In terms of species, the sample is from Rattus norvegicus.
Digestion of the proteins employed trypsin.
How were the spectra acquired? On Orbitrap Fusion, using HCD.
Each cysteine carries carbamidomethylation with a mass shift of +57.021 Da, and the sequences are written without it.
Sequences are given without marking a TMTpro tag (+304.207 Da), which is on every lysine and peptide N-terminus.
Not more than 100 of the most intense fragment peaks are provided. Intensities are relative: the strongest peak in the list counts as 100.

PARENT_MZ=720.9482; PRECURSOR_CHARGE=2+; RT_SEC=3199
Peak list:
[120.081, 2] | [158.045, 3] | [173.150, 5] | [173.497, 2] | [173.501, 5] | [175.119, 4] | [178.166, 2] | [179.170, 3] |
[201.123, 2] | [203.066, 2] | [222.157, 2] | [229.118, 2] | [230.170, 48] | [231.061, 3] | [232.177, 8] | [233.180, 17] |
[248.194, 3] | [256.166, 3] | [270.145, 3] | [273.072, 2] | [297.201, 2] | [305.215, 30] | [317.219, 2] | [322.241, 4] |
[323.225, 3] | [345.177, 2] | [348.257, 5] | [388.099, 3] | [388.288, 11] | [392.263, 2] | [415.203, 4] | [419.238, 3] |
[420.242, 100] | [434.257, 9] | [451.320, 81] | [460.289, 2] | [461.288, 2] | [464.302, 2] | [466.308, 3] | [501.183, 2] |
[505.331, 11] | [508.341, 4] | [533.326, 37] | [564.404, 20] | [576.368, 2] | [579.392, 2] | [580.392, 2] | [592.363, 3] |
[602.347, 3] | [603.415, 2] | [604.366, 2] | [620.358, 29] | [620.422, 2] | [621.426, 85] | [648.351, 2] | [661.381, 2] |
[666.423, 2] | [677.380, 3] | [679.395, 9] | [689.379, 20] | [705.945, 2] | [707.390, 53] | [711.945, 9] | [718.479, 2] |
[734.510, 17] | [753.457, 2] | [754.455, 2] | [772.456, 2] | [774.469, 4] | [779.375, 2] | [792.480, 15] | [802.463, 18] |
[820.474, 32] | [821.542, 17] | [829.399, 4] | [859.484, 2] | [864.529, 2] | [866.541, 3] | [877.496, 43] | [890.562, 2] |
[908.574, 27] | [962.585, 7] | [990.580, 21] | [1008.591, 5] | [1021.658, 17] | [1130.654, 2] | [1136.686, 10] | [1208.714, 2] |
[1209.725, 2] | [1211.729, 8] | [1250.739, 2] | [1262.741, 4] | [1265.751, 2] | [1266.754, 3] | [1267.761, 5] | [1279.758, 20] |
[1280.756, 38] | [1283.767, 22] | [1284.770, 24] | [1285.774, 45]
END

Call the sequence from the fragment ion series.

The precursor is at m/z 720.9482, its charge is 2+, and its neutral mass is 1439.882 Da.

The y ions, taken from the C-terminus, build up from water plus a proton (19.018):
y1 451.320: +432.302 = K(+304.21)
y2 564.404: +113.084 = L/I
y3 621.426: +57.022 = G
y4 734.510: +113.084 = L/I
y5 821.542: +87.032 = S
y6 908.574: +87.032 = S
y7 1021.658: +113.084 = L/I
The whole peptide (MH+) lies 419.23 above the last y ion, matching D with the terminal +304.21

For the b series, read from the N-terminus and start from a proton (1.007):
b1 420.242: +419.235 = D with the terminal +304.21
b2 533.326: +113.084 = L/I
b3 620.358: +87.032 = S
b4 707.390: +87.032 = S
b5 820.474: +113.084 = L/I
b6 877.496: +57.022 = G
b7 990.580: +113.084 = L/I
Remainder from the last b ion to MH+ minus water: 432.30 = K(+304.21)

Assigned peptide DISSIGLK, theoretical mass 1439.884 Da. Note that the steps do not separate L from I.

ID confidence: 0.99
Fragment ions: 201.123 = internal IS | 305.215 = whole tag | 345.177 = internal SSIG | 420.242 = b1 | 451.320 = y1 | 505.331 = a2 | 533.326 = b2 | 564.404 = y2 | 592.363 = a3 | 602.347 = b3-H2O | 603.415 = y3-H2O | 620.358 = b3 | 621.426 = y3 | 679.395 = a4 | 689.379 = b4-H2O | 707.390 = b4 | 711.945 = parent-H2O²⁺ | 734.510 = y4 | 792.480 = a5 | 802.463 = b5-H2O | 820.474 = b5 | 821.542 = y5 | 859.484 = b6-H2O | 877.496 = b6 | 890.562 = y6-H2O | 908.574 = y6 | 962.585 = a7 | 990.580 = b7 | 1021.658 = y7